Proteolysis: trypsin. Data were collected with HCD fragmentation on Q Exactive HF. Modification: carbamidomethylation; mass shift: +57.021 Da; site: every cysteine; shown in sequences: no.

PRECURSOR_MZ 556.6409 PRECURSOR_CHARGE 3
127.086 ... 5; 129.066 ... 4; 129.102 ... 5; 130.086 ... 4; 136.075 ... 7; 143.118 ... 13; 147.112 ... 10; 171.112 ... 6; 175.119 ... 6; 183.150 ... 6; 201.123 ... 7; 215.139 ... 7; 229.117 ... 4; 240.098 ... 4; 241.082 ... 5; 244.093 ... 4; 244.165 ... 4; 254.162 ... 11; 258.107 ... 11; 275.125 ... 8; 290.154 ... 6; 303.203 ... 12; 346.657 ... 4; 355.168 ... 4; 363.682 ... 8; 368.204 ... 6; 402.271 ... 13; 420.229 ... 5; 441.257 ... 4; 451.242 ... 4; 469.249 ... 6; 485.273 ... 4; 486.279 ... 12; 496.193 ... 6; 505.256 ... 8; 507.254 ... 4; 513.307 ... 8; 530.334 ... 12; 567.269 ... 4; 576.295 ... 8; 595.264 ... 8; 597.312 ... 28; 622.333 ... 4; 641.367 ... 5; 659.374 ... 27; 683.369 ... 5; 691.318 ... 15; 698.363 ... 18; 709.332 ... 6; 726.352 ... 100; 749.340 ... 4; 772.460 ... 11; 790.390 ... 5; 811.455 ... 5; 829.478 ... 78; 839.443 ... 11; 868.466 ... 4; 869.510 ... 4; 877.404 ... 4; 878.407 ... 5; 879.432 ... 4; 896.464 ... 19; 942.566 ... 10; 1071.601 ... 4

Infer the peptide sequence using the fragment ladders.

Neutral mass 1666.901 Da (precursor m/z 556.6409, 3+).

y series | from C-terminus | start H2O + H+ (19.018):
y1 147.112: +128.094 = K
y(n) 303.203: +156.091 = a gap, perhaps R, or G + V
y(n) 402.271: +99.068 = V
y(n) 530.334: +128.063 = Q
y(n) 659.374: +129.040 = E
y(n) 772.460: +113.086 = L/I
y(n) 829.478: +57.018 = G
y(n) 942.566: +113.088 = L/I
y(n) 1071.601: +129.035 = E
From: last y ion; to: whole peptide (MH+); difference: 596.31 = a gap of unknown composition

The b series is read from the N-terminus and starts from a proton (1.007):
b2 254.162: +253.155 = a gap, perhaps P + R
b3 368.204: +114.042 = N
b4 469.249: +101.045 = T
b5 597.312: +128.063 = Q
b6 726.352: +129.040 = E
b7 839.443: +113.091 = L/I
b8 896.464: +57.021 = G

Putting the steps together: {253.155}NTQELGLEQV{156.091}K. This is not a full sequence. Each L may be isoleucine.

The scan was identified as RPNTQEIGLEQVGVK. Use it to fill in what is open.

The gap of 253.155 is RP, calculated 253.154.
The gap of 156.091 is GV, calculated 156.090.
The whole peptide comes to 1666.900 Da, against 1666.901 measured.

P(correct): 99%
Fragment assignments: 129.102 y1-H2O | 130.086 y1-NH3 | 143.118 internal IG-CO | 147.112 y1 | 171.112 internal IG | 240.098 internal QE-H2O | 254.162 b2 | 258.107 internal QE | 290.154 b5-H2O 2+ | 303.203 y3 | 355.168 b6-NH3 2+ | 363.682 b6 2+ | 368.204 b3 | 402.271 y4 | 420.229 b7 2+ | 441.257 a4 | 451.242 b4-H2O | 469.249 b4 | 513.307 y5-NH3 | 530.334 y5 | 597.312 b5 | 641.367 y6-H2O | 659.374 y6 | 683.369 b12 2+ | 698.363 a6 | 709.332 b6-NH3 | 726.352 b6 | 772.460 y7 | 811.455 y8-H2O | 829.478 y8 | 839.443 b7 | 868.466 a8 | 879.432 b8-NH3 | 896.464 b8 | 942.566 y9 | 1071.601 y10